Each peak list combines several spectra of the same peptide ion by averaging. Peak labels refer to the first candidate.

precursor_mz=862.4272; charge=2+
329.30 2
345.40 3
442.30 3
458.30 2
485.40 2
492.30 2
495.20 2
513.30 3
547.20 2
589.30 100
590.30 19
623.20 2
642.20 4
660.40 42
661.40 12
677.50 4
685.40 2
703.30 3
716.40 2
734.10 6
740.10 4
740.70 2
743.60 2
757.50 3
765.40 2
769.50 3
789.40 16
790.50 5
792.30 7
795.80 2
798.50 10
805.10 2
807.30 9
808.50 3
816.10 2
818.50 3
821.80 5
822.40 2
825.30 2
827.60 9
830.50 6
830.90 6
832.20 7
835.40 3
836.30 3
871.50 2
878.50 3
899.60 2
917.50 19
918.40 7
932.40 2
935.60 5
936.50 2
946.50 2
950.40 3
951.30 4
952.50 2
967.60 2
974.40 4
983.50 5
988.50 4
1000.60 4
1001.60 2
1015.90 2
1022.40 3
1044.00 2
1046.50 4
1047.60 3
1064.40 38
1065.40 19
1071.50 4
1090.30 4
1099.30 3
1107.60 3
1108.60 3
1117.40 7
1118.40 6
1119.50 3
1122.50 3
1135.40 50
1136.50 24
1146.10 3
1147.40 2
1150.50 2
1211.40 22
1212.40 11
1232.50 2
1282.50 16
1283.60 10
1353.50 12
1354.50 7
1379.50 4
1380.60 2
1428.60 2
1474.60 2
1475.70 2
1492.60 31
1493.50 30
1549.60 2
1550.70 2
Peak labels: 492.30 = y(4); 589.30 = y(5) +P; 789.40 = y(7) +EA; 917.50 = y(8) +Q; 1211.40 = y(10) +FM(ox); 1282.50 = y(11) +A; 1353.50 = y(12) +A; 442.30 = b(5); 513.30 = b(6) +A; 807.30 = b(8) +FM(ox); 1135.40 = b(11) +QEA; 1232.50 = b(12) +P; 1379.50 = b(13) +F; 1492.60 = b(14) +I; 1549.60 = b(15) +G; 495.20 = b(6)-18; 1117.40 = b(11)-18; 1474.60 = b(14)-18; 660.40 = y(6) or b(7); 1064.40 = y(9) or b(10); 590.30 = y(5) M+1; 790.50 = y(7) M+1; 1136.50 = b(11) M+1; 1212.40 = y(10) M+1; 1283.60 = y(11) M+1; 1354.50 = y(12) M+1; 1380.60 = b(13) M+1; 1493.50 = b(14) M+1; 1550.70 = b(15) M+1
Best hit: GEAIAAFM(ox)QEAPFIGR 0.99
Modified residues: oxidation on M8; Matched intensity: 65%; Backbone bonds with an ion: 10 of 15; Protein: Trehalose-6-phosphate phosphatase (otsB, P31678); Residues: 176-191; Residues the ladder does not order: G1-I4, F7-M8, E10-A11

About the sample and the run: The sample comes from Escherichia coli. The data were collected using CID fragmentation. MS2 resolution: low (0.5 m/z tolerance).